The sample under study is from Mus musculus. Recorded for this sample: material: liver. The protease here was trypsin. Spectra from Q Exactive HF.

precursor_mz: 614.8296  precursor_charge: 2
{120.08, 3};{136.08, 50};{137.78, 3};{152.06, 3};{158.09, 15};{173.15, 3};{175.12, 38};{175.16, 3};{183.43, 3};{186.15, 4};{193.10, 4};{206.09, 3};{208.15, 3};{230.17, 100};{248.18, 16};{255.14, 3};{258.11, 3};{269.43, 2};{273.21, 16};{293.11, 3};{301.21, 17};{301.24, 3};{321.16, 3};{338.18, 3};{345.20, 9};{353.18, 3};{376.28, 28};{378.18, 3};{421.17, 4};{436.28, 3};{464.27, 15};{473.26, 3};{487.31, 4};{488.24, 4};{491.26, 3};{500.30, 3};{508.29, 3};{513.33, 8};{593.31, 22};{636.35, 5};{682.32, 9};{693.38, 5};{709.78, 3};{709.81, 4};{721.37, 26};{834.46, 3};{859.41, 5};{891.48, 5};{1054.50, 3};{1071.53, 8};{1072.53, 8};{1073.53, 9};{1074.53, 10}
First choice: [TMT6plex]-AYEQLGYR (0.99)
Molecular formula: C53[13C]4H86N13[15N]O16; Calculated monoisotopic mass: 1227.6451 Da; Bonds covered: 7 of 7; From protein: Sodium-coupled neutral amino acid transporter 3 (Slc38a3, Q9DCP2); Protein's organism: Mus musculus; Observed mass: 1227.645 Da; Residues the ladder does not order: none
Fragment assignments:
m/z 136.08: imm Y
m/z 158.09: y1-NH3
m/z 175.12: y1
m/z 230.17: whole tag
m/z 258.11: int EQ
m/z 273.21: a1
m/z 293.11: int YE
m/z 301.21: b1
m/z 321.16: y2-NH3
m/z 338.18: y2
m/z 378.18: y3-NH3
m/z 421.17: int YEQ
m/z 436.28: a2
m/z 464.27: b2
m/z 491.26: y4-NH3
m/z 508.29: y4
m/z 593.31: b3
m/z 636.35: y5
m/z 693.38: a4
m/z 721.37: b4
m/z 834.46: b5
m/z 891.48: b6